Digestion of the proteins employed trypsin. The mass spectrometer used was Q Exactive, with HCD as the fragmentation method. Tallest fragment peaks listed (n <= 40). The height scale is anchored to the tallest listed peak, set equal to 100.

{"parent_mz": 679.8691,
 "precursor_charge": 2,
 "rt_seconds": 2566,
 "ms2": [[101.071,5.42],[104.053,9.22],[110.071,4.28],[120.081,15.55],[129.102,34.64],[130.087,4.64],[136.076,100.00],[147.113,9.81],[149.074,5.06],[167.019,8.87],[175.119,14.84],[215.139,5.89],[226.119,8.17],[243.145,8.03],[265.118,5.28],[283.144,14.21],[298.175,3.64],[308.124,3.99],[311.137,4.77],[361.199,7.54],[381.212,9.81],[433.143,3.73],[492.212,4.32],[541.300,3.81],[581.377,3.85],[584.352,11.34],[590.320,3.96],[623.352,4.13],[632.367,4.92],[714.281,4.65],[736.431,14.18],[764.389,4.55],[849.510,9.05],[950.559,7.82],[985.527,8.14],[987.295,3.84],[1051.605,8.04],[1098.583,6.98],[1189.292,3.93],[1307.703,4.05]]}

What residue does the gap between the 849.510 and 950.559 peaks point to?
The separation is 101.049, consistent with threonine (T) at residue mass 101.048.

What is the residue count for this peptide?
12 amino acid residues.

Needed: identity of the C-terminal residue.
K, lysine.

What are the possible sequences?
SGYTTIINKYAK (confidence 99%)

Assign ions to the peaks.
147.113	y(1)
381.212	y(3)
623.352	y(5)
736.431	y(6)
849.510	y(7)
950.559	y(8)
1051.605	y(9)
308.124	b(3)
129.102	y(1)-18
130.087	y(1)-17
492.212	b(5)-18
215.139	internal TI
243.145	internal NK
265.118	internal YT
136.076	imm. Y

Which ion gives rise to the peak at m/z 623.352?
The peak at m/z 623.352 is y(5): the last 5 residues (NKYAK), charge 1+.

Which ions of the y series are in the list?
y1, y3, y5, y6, y7, y8 and y9.

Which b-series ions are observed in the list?
b3.